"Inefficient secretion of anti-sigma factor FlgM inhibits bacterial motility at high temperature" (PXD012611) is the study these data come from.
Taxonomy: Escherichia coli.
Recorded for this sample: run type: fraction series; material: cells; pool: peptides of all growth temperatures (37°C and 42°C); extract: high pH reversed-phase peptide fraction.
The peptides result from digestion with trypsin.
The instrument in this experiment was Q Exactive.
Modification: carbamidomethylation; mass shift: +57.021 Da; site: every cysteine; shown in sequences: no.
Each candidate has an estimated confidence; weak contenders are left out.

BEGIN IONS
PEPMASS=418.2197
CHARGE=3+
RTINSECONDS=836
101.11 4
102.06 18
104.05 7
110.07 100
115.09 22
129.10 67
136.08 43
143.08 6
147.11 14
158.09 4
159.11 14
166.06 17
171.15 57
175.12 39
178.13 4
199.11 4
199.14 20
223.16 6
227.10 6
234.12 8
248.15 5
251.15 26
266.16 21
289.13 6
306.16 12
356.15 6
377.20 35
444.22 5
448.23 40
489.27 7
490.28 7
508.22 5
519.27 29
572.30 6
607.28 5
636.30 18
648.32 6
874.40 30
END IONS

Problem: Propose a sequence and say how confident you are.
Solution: LHKPEEAAAMR (confidence 99%)

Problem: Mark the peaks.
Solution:
* 110.07 = imm(H)
* 448.23 = y4
* 175.12 = y1
* 377.20 = y3
* 874.40 = y8
* 519.27 = y5
* 251.15 = b2
* 115.09 = internal-AA-CO
* 266.16 = internal-HK
* 102.06 = imm(E)
* 306.16 = y2
* 104.05 = imm(M)
* 227.10 = internal-PE
* 143.08 = internal-AA
* 223.16 = a2
* 356.15 = internal-PEE
* 648.32 = y6
* 289.13 = y2-NH3
* 199.11 = internal-PE-CO
* 158.09 = y1-NH3
* 101.11 = imm(K)

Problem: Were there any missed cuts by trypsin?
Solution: None.

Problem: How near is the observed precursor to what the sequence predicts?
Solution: The calculated m/z is 418.2204, so the error is -1.7 ppm.

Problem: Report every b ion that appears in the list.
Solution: b2.